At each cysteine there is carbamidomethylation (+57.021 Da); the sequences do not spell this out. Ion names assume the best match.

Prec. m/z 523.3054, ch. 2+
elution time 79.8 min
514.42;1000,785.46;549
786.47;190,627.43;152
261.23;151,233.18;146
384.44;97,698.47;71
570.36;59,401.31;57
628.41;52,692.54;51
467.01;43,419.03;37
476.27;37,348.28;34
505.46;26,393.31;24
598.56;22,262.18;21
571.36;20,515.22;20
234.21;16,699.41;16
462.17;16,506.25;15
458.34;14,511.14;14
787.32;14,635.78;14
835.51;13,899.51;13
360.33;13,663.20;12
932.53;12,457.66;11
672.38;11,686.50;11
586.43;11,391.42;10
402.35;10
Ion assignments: [(570.36, "y6"), (627.43, "y7"), (698.47, "y8"), (785.46, "y9"), (393.31, "y9++"), (467.01, "y10++"), (261.23, "b2"), (348.28, "b3"), (476.27, "b5"), (899.51, "b10"), (384.44, "y9-H2O++"), (401.31, "b4-H2O"), (233.18, "a2"), (514.42, "p-H2O++"), (402.35, "b4-H2O iso1"), (571.36, "y6 iso1"), (628.41, "y7 iso1"), (699.41, "y8 iso1"), (786.47, "y9 iso1")]
Candidate peptides:
1. LFSAGPLGGVK 99%
Monoisotopic mass: 1044.5968 Da
Mass error: -0.5 ppm
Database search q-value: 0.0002
Observed mass: 1044.596 Da
Residues the ladder does not order: P6-V10

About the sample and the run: The sample originates from Magallana gigas. The digesting enzyme was trypsin. These are CID spectra. Fragment masses are of low resolution, good to about 0.5 m/z.